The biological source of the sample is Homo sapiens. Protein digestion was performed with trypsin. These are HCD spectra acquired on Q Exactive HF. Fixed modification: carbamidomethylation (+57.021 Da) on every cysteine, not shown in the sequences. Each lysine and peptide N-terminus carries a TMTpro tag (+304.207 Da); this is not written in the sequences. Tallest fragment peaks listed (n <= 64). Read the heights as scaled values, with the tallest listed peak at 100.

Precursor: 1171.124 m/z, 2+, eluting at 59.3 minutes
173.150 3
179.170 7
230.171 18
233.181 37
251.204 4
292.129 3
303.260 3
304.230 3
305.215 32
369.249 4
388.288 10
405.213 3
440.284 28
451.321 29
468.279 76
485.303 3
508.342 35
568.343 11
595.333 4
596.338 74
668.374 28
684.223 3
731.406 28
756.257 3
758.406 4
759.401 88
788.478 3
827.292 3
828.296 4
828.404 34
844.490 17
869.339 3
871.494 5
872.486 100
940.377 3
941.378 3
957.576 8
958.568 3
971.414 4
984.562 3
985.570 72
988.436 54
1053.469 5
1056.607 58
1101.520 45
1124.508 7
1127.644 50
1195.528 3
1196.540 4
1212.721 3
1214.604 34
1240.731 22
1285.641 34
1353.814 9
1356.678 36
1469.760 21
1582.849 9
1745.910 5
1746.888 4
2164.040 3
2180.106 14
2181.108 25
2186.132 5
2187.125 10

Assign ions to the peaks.
292.129: internal QY
305.215: cleaved tag
369.249: internal LLAA
405.213: internal QYL
440.284: a1
451.321: y1
468.279: b1
508.342: y2
568.343: a2
596.338: b2
668.374: y3
731.406: a3
759.401: b3
828.404: y4
844.490: a4
872.486: b4
957.576: a5
971.414: y5-NH3
985.570: b5
988.436: y5
1056.607: b6
1101.520: y6
1127.644: b7
1214.604: y7
1240.731: b8
1285.641: y8
1353.814: b9
1356.678: y9
1469.760: y10
1582.849: y11
1745.910: y12

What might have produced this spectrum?
* YQYLLAALLCCCGK - confident, 99%

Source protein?
Phosphatidylinositol 4-phosphate 3-kinase C2 domain-containing subunit beta (PIK3C2B, O00750), residues 971 to 984.

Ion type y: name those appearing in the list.
y1, y2, y3, y4, y5, y6, y7, y8, y9, y10, y11 and y12.

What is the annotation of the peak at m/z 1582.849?
The peak at m/z 1582.849 is the ion y11, which here means the last 11 residues (LLAALLCCCGK), charge 1+.